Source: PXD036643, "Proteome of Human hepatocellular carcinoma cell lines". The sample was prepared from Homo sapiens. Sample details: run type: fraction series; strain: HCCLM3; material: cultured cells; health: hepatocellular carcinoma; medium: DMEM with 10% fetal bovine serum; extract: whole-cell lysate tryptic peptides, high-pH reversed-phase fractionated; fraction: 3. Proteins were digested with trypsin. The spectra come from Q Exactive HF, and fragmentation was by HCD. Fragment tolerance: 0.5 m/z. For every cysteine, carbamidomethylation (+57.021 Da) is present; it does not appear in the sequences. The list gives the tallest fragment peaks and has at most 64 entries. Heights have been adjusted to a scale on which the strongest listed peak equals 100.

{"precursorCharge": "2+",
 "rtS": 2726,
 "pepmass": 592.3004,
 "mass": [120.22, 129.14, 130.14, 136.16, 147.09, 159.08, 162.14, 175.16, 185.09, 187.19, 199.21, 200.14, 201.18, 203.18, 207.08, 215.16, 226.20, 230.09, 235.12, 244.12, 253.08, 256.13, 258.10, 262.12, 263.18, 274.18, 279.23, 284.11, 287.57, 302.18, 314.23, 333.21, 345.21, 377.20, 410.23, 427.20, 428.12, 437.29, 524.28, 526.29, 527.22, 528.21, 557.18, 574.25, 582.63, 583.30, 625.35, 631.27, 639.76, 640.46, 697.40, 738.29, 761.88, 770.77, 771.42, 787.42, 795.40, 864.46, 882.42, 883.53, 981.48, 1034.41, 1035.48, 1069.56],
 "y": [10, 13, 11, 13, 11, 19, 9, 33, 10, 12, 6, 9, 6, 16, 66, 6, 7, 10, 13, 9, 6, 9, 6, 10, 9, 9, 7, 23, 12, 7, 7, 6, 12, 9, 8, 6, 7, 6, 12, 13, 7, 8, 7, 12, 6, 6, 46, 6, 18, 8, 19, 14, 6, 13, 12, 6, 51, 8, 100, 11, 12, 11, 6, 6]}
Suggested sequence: DSVSGITSYVR
Confidence: firm, 99%
Modifications: none
Calculated mass: 1182.5881 Da
Mass error: -1.5 ppm
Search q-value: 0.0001
Protein: Apoptotic protease-activating factor 1 (APAF1, O14727)
Protein positions: 101-111
Observed mass: 1182.586 Da
Residues whose order the peaks leave open: D1-S2
Marked peaks: 882.42 [y8+]; 795.40 [y7+]; 625.35 [y5+]; 175.16 [y1+]; 284.11 [b3-H2O+]; 203.18 [b2+]; 738.29 [y6+]; 136.16 [immonium Y]; 981.48 [y9+]; 524.28 [y4+]; 883.53 [y8+ isotope]; 185.09 [b2-H2O+]; 274.18 [y2+]; 256.13 [y2-H2O+]; 864.46 [y8-H2O+]; 428.12 [b5-H2O+]; 302.18 [b3+]; 437.29 [y3+]; 583.30 [precursor-H2O++]